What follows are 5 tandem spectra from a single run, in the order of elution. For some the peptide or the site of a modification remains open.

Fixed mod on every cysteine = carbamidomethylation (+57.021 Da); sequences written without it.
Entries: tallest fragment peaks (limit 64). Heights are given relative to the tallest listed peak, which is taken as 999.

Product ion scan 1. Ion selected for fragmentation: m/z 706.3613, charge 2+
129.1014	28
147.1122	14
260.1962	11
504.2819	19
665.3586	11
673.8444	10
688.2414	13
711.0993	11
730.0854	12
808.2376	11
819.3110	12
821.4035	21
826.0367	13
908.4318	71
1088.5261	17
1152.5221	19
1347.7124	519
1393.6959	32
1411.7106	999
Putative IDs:
  RQGNFFASPM[+15.9949]LK, probability 90%
PTMs: oxidation on M10
Cleavages seen: 4 of 11
Organism: Homo sapiens
Precursor neutral mass: 1410.708 Da
Labelled peaks:
ion	m/z
y(1)-18	129.10
y(1)	147.11
y(2)	260.20
y(4)	504.28
b(7)	821.40
b(8)	908.43
b(10)-64	1088.53
b(10)	1152.52
parent	1411.71

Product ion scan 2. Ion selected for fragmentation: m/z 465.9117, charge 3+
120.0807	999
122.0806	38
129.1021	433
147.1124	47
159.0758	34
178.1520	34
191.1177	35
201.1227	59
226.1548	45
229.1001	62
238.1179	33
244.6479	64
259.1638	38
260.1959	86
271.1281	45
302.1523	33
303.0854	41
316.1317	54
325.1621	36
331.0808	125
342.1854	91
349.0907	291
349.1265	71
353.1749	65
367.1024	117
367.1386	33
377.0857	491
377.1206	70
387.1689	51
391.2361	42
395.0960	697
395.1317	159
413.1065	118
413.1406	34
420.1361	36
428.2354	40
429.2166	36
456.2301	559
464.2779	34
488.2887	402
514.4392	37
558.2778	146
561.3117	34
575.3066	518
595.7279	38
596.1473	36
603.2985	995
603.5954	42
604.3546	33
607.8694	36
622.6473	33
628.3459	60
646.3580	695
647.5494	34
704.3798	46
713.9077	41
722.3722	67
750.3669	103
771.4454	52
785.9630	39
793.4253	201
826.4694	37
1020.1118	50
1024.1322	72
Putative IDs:
  RQGNFFASPMLK, probability 99%
PTMs: none
Cleavages seen: 8 of 11
Organism: Homo sapiens
Precursor neutral mass: 1394.713 Da
Labelled peaks:
ion	m/z
imm(F)	120.08
y(1)-18	129.10
y(1)	147.11
internal-AS	159.08
internal-PM	229.10
y(4)(2+)	244.65
y(2)	260.20
b(5)(2+)	302.15
internal-SPM	316.13
b(3)-17	325.16
b(3)	342.19
internal-ASPM	387.17
y(3)	391.24
a(4)	428.24
internal-SPML	429.22
b(4)	456.23
y(4)	488.29
a(5)	575.31
b(5)	603.30
y(6)-18	628.35
y(6)	646.36
a(6)	722.37
b(6)	750.37
y(7)	793.43

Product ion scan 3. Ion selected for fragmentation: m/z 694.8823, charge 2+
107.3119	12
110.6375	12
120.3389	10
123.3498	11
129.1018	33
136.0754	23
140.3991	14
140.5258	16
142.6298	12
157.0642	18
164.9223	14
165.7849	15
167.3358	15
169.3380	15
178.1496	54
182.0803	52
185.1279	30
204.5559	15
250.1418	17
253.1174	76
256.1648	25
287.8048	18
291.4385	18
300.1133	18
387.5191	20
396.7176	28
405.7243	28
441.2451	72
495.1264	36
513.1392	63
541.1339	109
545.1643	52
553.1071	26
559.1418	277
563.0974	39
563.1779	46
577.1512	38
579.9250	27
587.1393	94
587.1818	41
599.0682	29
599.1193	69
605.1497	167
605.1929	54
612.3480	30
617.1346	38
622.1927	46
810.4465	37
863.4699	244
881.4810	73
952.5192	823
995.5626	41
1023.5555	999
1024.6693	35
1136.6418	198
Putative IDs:
  RVINEPTAAALAY, probability 95%
PTMs: none
Cleavages seen: 7 of 12
Organism: Homo sapiens
Precursor neutral mass: 1387.750 Da
Labelled peaks:
ion	m/z
imm(Y)	136.08
y(1)	182.08
internal-AL	185.13
y(2)	253.12
internal-AAL	256.16
b(7)-18(2+)	396.72
b(7)(2+)	405.72
b(8)(2+)	441.25
b(5)	612.35
b(7)	810.45
b(8)-18	863.47
b(8)	881.48
b(9)	952.52
a(10)	995.56
b(10)	1023.56
b(11)	1136.64

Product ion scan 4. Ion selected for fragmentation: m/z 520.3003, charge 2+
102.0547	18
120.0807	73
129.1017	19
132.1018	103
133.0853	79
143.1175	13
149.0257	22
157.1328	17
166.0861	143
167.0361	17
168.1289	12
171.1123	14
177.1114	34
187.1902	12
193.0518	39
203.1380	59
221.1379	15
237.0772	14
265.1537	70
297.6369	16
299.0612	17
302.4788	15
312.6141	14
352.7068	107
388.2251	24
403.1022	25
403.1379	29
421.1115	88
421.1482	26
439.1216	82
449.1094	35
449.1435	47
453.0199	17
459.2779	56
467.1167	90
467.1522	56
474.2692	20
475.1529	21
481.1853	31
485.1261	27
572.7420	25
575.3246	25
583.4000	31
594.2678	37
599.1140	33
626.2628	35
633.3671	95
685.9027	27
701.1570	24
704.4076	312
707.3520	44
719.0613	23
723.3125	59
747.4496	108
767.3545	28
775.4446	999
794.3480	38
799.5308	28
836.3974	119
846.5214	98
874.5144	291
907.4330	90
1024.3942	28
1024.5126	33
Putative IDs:
  RYLTVAAVF, probability 80%
  something unlisted, probability 20%
Precursor neutral mass: 1038.586 Da
Labelled peaks:
ion	m/z
imm(F)	120.08
internal-VA-28	143.12
y(1)	166.09
internal-VA	171.11
y(2)	265.15
b(6)(2+)	352.71
b(7)(2+)	388.23
b(5)	633.37
b(6)	704.41
a(7)	747.45
b(7)	775.44
a(8)	846.52
b(8)	874.51
Probably co-isolated: IPHMDIEAL/2 at m/z 519.77, with y(1) 132.10, y(2) 203.14, b(5) 594.27, b(6) 707.35, b(7) 836.40, b(8) 907.43

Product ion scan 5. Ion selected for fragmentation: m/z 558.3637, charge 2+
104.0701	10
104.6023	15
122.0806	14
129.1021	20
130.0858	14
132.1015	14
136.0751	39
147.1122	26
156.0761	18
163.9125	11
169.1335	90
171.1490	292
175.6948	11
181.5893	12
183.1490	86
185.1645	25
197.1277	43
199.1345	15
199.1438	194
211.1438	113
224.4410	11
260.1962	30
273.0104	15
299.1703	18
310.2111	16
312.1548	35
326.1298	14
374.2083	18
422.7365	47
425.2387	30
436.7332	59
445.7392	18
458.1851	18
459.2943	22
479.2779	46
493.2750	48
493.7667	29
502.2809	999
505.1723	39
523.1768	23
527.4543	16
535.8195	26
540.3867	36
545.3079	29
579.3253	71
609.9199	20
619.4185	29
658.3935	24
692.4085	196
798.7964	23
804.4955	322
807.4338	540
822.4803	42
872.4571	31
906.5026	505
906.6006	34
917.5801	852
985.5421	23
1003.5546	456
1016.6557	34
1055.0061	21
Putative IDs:
  VVLGQFLVLK, probability 95%
PTMs: none
Cleavages seen: 6 of 9
Organism: Homo sapiens
Precursor neutral mass: 1114.713 Da
Labelled peaks:
ion	m/z
y(1)-18	129.10
y(1)-17	130.09
y(1)	147.11
a(2)	171.15
b(2)	199.14
y(2)	260.20
internal-LGQ	299.17
y(5)(2+)	310.21
y(8)(2+)	459.29
y(5)	619.42
y(7)	804.50
y(8)	917.58
y(9)	1016.66
Probably co-isolated: LPVDIRQYL/2 at m/z 558.82, with y(1) 132.10, b(2) 211.14, b(4) 425.24, y(4) 579.33, y(5) 692.41, y(6) 807.43, b(7) 822.48, y(7) 906.50, b(8) 985.54, y(8) 1003.55

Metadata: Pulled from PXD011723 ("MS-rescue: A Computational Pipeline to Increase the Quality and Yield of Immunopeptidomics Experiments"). Sample: Homo sapiens. Detergent lysis, W6/32 anti-HLA class I immunoprecipitation, acid elution, reversed-phase prefractionation pooled into two fractions (odd/even), nano-UPLC-MS/MS on Orbitrap Fusion Lumos, unspecific cleavage, label-free. Recorded for this sample: strain: Jurkat; material: cells; health: T-cell acute lymphoblastic leukemia; treatment: lysis with Triton X-100; dose: 0.113% (w/v); detergent concentration: high relative to critical micelle concentration; extract: HLA class I immunoprecipitation (W6/32); fraction: pooled odd fractions. Digestion enzyme: none used. The instrument was Orbitrap Fusion Lumos.